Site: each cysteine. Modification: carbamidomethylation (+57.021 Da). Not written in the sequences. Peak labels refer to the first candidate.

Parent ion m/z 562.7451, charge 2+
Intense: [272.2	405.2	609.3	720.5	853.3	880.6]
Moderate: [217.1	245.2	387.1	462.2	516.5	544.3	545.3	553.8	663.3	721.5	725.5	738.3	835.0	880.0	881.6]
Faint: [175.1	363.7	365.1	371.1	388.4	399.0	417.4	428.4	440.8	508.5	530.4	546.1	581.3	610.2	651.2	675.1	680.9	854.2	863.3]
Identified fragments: 175.1: y1 | 272.2: y2 | 516.5: y4 | 663.3: y5 | 720.5: y6 | 880.6: y7 | 440.8: y7++ | 245.2: b2 | 405.2: b3 | 462.2: b4 | 609.3: b5 | 738.3: b6 | 853.3: b7 | 863.3: y7-NH3 | 217.1: a2 | 581.3: a5 | 553.8: prec-H2O++ | 610.2: b5 isotope | 721.5: y6 isotope | 854.2: b7 isotope | 881.6: y7 isotope
Proposed sequence: [Delta:H(2)C(2)]-AFCGFEDPR 90%
Calculated mass: 1123.4757 Da
Mass error: -0.0 ppm
Share of listed intensity explained: 80%
Bonds covered: 7 of 8
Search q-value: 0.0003
Protein match: Plectin (PLEC, Q15149)
Position in protein: 4492-4500
Precursor neutral mass: 1123.476 Da
Order taken from the database: A1-F2

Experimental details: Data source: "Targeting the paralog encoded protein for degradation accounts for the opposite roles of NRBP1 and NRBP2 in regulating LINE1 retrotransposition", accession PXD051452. In terms of species, the sample is from Homo sapiens. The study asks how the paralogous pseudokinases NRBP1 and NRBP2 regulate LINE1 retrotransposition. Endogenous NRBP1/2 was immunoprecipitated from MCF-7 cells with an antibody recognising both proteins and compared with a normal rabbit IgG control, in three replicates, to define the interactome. Experimental condition: strain: MCF-7; material: cells; extract: immunoprecipitate, in-gel trypsin digest. Digestion: trypsin. MS2 resolution: low (0.5 m/z tolerance).